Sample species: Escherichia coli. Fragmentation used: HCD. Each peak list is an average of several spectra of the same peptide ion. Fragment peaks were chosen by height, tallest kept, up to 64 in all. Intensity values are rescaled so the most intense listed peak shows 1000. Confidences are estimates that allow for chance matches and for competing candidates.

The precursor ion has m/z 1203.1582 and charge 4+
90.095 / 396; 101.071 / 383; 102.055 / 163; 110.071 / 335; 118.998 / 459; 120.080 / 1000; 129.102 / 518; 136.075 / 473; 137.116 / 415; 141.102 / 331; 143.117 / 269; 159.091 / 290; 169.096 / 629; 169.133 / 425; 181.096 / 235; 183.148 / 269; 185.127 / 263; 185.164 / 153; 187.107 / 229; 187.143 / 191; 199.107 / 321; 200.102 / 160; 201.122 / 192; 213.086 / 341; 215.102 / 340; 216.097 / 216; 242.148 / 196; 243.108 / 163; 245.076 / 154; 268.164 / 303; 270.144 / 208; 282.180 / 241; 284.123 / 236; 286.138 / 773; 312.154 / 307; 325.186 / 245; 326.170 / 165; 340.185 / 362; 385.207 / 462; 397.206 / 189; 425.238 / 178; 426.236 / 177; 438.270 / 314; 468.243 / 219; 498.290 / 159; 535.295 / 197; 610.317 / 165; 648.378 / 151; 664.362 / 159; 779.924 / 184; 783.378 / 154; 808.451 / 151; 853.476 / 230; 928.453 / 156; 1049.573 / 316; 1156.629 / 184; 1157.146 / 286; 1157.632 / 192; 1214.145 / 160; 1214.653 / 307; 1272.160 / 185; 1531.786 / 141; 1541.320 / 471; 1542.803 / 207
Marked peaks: 779.924 y14^2+ | 1049.573 y19^2+ | 1156.629 y21^2+ +TL | 1214.145 y22^2+ +D | 215.102 b2 +DV | 286.138 b3 +A | 385.207 b4 +V | 498.290 b5 +L | 853.476 b8 +NQL | 129.102 y1-18 | 187.107 a2 | 325.186 PVGA internal | 326.170 VEP internal | 340.185 PEI internal | 397.206 VEAP internal | 426.236 PVGAT internal | 101.071 imm Q | 102.055 imm E | 136.075 imm Y | 1157.146 y21^2+ isotope | 1157.632 y21^2+ 2nd isotope | 1214.653 y22^2+ isotope
Assignment: DVAVLNQLPLVEPEIVPVGATIDDTLPITVEAPEACPRYLGRVVK
ID confidence: 0.60